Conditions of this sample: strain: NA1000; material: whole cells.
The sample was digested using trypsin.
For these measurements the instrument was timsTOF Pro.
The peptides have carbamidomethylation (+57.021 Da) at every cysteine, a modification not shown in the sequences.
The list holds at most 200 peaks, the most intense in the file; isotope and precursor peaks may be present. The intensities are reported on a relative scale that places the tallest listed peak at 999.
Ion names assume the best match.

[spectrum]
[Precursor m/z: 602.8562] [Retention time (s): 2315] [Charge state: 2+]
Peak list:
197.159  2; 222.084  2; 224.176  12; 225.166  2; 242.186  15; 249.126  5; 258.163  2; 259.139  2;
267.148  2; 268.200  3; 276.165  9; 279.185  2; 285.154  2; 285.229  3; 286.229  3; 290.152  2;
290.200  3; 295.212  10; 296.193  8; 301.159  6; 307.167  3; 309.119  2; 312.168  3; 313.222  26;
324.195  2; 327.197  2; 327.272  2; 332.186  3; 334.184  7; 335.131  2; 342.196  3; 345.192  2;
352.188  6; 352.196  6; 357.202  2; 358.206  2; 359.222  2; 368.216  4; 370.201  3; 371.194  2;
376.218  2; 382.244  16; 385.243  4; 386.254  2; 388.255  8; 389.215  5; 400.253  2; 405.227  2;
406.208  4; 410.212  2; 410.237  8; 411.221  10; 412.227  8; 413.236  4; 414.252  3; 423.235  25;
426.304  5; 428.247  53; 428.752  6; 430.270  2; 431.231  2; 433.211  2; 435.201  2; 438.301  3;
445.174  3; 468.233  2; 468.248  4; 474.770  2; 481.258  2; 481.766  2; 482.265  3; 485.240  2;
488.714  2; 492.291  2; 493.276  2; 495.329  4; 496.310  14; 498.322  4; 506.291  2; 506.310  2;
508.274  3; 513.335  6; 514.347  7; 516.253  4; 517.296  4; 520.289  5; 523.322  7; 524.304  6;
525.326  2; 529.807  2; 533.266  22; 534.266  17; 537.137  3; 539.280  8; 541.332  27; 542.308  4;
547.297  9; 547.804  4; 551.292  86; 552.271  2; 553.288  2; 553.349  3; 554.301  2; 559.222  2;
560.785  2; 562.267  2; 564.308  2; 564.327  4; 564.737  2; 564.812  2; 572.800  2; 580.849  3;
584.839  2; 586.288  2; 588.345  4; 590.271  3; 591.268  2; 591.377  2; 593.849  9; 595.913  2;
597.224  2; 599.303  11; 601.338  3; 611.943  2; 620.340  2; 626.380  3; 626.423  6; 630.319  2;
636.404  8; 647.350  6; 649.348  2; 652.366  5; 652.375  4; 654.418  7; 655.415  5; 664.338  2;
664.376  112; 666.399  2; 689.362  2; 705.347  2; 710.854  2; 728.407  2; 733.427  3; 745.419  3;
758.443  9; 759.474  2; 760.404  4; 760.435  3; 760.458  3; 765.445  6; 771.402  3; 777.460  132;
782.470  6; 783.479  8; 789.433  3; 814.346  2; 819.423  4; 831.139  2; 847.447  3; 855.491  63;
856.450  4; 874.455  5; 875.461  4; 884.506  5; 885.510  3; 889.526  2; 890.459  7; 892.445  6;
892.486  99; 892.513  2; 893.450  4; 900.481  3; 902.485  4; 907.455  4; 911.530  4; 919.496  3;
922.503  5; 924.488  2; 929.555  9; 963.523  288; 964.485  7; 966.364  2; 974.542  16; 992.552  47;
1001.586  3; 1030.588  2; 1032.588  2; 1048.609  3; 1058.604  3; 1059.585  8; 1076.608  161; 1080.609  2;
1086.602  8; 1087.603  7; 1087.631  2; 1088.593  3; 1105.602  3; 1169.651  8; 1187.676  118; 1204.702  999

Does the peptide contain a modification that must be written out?
No, none.

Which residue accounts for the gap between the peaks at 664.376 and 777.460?
A difference of 113.084 is observed; it matches leucine or isoleucine (L/I), residue mass 113.084.

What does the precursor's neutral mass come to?
The neutral mass is 1203.698 Da, from (m/z − 1.00728) × 2.

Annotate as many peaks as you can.
1204.702 p, 963.523 y8, 1076.608 y9, 777.460 y6, 664.376 y5, 892.486 y7, 551.292 y4, 428.247 b4, 541.332 b5, 313.222 b3, 423.235 y3, 242.186 b2, 224.176 b2-H2O, 295.212 b3-H2O, 411.221 b4-NH3, 276.165 y2, 593.849 p-H2O^2+, 410.237 b4-H2O, 636.404 b6-H2O, 1059.585 y9-NH3, 296.193 b3-NH3, 654.418 b6, 523.322 b5-H2O, 765.445 b7-NH3, 647.350 y5-NH3, 513.335 a5, 626.423 a6, 782.470 b7, 524.304 b5-NH3, 389.215 internal LQF, 413.236 internal LADL, 911.530 b8-H2O, 406.208 y3-NH3, 482.265 y8^2+, 760.435 y6-NH3, 285.229 a3, 1058.604 y9-H2O, 529.807 y9-H2O^2+, 405.227 y3-H2O, 1030.588 b9, 259.139 y2-NH3, 400.253 a4

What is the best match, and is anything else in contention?
* KLADLLQFTR	99%

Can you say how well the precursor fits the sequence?
Calculated m/z: 602.8561; error: +0.2 ppm.

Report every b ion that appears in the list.
b2, b3, b4, b5, b6, b7 and b9.